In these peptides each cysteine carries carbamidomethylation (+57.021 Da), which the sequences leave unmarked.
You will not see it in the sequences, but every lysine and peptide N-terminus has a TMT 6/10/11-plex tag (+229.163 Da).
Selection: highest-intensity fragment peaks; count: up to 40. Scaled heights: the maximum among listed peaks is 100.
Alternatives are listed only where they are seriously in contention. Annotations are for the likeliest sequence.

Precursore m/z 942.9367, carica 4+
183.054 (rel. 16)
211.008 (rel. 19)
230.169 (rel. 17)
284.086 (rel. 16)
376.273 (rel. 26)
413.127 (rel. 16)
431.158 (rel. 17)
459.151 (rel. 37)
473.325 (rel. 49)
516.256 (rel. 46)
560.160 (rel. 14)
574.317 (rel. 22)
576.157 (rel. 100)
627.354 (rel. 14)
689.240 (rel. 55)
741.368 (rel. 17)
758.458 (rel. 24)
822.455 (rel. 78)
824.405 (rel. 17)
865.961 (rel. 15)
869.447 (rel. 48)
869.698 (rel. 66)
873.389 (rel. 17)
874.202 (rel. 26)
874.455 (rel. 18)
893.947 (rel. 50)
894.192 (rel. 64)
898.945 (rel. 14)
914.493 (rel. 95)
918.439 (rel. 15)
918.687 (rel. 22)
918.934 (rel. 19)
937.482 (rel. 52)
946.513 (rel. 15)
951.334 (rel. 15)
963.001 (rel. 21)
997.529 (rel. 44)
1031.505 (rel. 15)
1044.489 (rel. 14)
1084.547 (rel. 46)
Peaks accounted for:
ion	m/z
y12 2+	574.317
y17 2+	865.961
y18 2+ +P	914.493
y20-H3PO4 2+	997.529
b8-H3PO4	1031.505
b8-H3PO4 2+	516.256
parent-H3PO4 4+	918.439
tag ion	230.169
parent-H3PO4 4+ isotope	918.687
parent-H3PO4 4+ 2nd isotope	918.934
Best hit: RGDSYGPS[Phospho]PVS[Phospho]GGAPS[Phospho]PPLMIEGPGRPPSAPVGR
Match probability: 0.45
Not ruled out: RGDS[Phospho]YGPSPVS[Phospho]GGAPS[Phospho]PPLMIEGPGRPPSAPVGR 0.05; anything else 0.50

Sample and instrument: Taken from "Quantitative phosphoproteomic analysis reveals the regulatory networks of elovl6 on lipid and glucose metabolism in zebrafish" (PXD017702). The sample derives from Danio rerio. The proteins were cleaved with trypsin. MS instrument: Q Exactive Plus | fragmentation: HCD.